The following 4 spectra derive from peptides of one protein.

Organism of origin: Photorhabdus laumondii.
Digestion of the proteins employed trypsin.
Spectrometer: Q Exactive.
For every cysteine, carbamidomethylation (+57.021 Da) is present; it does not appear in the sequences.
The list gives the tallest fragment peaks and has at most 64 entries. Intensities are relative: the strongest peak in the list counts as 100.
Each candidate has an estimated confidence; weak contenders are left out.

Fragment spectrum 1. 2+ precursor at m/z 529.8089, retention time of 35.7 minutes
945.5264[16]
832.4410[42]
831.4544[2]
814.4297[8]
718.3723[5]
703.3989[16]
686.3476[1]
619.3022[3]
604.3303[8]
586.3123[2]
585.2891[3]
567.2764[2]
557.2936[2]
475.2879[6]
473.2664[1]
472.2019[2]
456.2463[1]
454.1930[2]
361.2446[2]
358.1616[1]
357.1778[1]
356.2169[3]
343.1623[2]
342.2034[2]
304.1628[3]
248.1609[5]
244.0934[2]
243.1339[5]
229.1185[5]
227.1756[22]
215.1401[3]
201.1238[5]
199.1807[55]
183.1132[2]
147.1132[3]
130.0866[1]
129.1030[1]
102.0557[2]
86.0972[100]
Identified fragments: 147.11 y1 +K | 248.16 y2 +T | 361.24 y3 +L | 475.29 y4 +N | 604.33 y5 +E | 703.40 y6 +V | 832.44 y7 +E | 945.53 y8 +L | 473.27 y8^2 | 227.18 b2 +IL | 356.22 b3 +E | 129.10 y1-H2O | 130.09 y1-NH3 | 814.43 y7-H2O | 199.18 a2 | 215.14 internal LT | 243.13 internal LE | 244.09 internal EN | 343.16 internal VEN | 357.18 internal ENL | 358.16 internal EVE | 456.25 internal VENL | 472.20 internal EVEN | 86.10 L/I immonium | 102.06 E immonium
Leading candidate: ILEVENLTK, probability 99%
Apparently also in the isolation window: DLIVTVDER [z=2] - 229.12 b2 | 304.16 y2 | 342.20 b3 | 619.30 y5 | 718.37 y6 | 831.45 y7

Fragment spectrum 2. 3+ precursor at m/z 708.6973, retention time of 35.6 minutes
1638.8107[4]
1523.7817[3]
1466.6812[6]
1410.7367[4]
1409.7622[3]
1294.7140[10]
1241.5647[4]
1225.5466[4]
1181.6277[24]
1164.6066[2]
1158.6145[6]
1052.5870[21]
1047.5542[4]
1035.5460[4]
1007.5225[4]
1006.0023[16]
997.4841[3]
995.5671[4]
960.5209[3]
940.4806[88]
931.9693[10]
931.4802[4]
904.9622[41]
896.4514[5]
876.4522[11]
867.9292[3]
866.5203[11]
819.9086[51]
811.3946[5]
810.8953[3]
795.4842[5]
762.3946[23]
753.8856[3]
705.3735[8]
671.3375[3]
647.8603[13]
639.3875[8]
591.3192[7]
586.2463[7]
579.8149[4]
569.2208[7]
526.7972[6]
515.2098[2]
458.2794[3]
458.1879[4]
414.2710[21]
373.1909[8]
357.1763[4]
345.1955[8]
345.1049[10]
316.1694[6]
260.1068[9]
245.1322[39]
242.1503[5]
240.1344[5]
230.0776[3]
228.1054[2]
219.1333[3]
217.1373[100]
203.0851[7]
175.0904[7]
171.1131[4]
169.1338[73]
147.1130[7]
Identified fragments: 147.11 y1 +K | 414.27 y4 +PGI | 639.39 y6 +PQ | 795.48 y7 +R | 866.52 y8 +A | 995.57 y9 +E | 1052.59 y10 +G | 526.80 y10^2 | 1181.63 y11 +E | 591.32 y11^2 | 1294.71 y12 +I | 647.86 y12^2 | 705.37 y13^2 +D | 1523.78 y14 +N | 762.39 y14^2 | 1638.81 y15 +D | 819.91 y15^2 | 876.45 y16^2 +I | 904.96 y17^2 +G | 940.48 y18^2 +A | 1006.00 y19^2 +M | 245.13 b2 +IM | 316.17 b3 +A | 373.19 b4 +G | 1164.61 y11-NH3 | 753.89 y14-NH3^2 | 811.39 y15-NH3^2 | 896.45 y17-NH3^2 | 931.48 y18-H2O^2 | 931.97 y18-NH3^2 | 997.48 y19-NH3^2 | 217.14 a2 | 345.20 a4 | 171.11 internal GI | 175.09 internal MA-CO | 203.09 internal MA | 230.08 internal DN | 242.15 internal AGI | 260.11 internal MAG | 345.10 internal DND | 357.18 internal AGID | 458.19 internal IDND
Leading candidate: IMAGIDNDIEGEARPQPGIK, probability 99%

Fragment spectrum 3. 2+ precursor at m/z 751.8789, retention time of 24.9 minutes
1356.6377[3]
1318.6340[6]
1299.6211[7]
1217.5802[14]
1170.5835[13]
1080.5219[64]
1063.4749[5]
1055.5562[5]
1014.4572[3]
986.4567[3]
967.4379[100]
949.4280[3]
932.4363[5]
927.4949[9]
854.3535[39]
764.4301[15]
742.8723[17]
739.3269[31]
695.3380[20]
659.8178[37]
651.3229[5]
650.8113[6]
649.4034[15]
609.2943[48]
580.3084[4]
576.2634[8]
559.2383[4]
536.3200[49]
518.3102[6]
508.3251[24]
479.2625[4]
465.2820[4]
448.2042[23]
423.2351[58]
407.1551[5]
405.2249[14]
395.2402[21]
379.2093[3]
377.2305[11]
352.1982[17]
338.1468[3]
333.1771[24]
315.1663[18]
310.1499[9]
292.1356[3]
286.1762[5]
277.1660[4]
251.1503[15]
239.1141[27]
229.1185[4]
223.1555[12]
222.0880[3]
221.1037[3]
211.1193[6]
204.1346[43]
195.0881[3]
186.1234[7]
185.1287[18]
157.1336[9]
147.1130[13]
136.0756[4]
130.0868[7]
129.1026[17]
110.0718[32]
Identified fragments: 147.11 y1 +K | 204.13 y2 +G | 333.18 y3 +E | 448.20 y4 +D | 576.26 y5 +Q | 739.33 y6 +Y | 854.35 y7 +D | 967.44 y8 +I | 1080.52 y9 +I | 1217.58 y10 +H | 609.29 y10^2 | 1318.63 y11 +T | 659.82 y11^2 | 695.34 y12^2 +A | 185.13 b2 +IA | 286.18 b3 +T | 423.24 b4 +H | 536.32 b5 +I | 649.40 b6 +I | 764.43 b7 +D | 927.49 b8 +Y | 1055.56 b9 +Q | 1170.58 b10 +D | 1299.62 b11 +E | 1356.64 b12 +G | 129.10 y1-H2O | 130.09 y1-NH3 | 186.12 y2-H2O | 315.17 y3-H2O | 559.24 y5-NH3 | 949.43 y8-H2O | 650.81 y11-H2O^2 | 405.22 b4-H2O | 518.31 b5-H2O | 157.13 a2 | 395.24 a4 | 508.33 a5 | 742.87 prec-H2O^2 | 211.12 internal TH-CO | 221.10 internal TH-H2O | 223.16 internal HI-CO | 229.12 internal ID | 239.11 internal TH | 251.15 internal HI | 292.14 internal ATH-H2O | 310.15 internal ATH | 352.20 internal THI | 407.16 internal DYQ | 465.28 internal THII | 479.26 internal HIID | 110.07 H immonium | 136.08 Y immonium | 651.32 y11-H2O^2 isotope
Leading candidate: IATHIIDYQDEGK, probability 99%

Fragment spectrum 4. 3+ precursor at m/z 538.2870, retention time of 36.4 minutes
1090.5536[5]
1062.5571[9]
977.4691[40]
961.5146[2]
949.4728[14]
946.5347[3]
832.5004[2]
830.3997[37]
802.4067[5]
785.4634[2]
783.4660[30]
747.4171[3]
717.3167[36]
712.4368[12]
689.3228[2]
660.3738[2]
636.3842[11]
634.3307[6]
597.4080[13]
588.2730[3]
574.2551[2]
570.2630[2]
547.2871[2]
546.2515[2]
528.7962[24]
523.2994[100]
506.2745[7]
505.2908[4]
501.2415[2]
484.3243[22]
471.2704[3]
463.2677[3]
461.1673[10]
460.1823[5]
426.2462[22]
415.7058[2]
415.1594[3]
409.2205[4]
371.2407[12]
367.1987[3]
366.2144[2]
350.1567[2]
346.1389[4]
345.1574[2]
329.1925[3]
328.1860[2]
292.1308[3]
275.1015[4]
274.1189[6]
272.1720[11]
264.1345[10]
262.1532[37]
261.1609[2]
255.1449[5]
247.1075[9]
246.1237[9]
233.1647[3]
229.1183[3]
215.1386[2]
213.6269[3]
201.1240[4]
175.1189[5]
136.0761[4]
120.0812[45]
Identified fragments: 175.12 y1 +R | 272.17 y2 +P | 329.19 y3 +G | 426.25 y4 +P | 213.63 y4^2 | 523.30 y5 +P | 262.15 y5^2 | 636.38 y6 +I | 501.24 b4 | 588.27 b5 +S | 717.32 b6 +E | 830.40 b7 +L | 415.71 b7^2 | 977.47 b8 +F | 1090.55 b9 +I | 255.14 y2-NH3 | 409.22 y4-NH3 | 506.27 y5-NH3 | 570.26 b5-H2O | 350.16 b6-H2O^2 | 689.32 a6 | 802.41 a7 | 949.47 a8 | 1062.56 a9 | 233.16 internal LF-CO | 261.16 internal LF | 120.08 F immonium
Leading candidate: RNETSELFIPPGPR, probability 99%
Apparently also in the isolation window: QYADIIVPR [z=2] - 292.13 b2 | 371.24 y3 | 484.32 y4 | 597.41 y5 | 712.44 y6 | 783.47 y7 | 946.53 y8

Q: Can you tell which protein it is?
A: Energy-dependent translational throttle protein EttA (ettA, A0A6L9JRA0).

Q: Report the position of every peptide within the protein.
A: IMAGIDNDIEGEARPQPGIK (51-70), RNETSELFIPPGPR (305-318), ILEVENLTK (323-331), IATHIIDYQDEGK (507-519).

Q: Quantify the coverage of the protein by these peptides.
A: Of the 555 residues in the protein, the peptides cover 56, or 10%.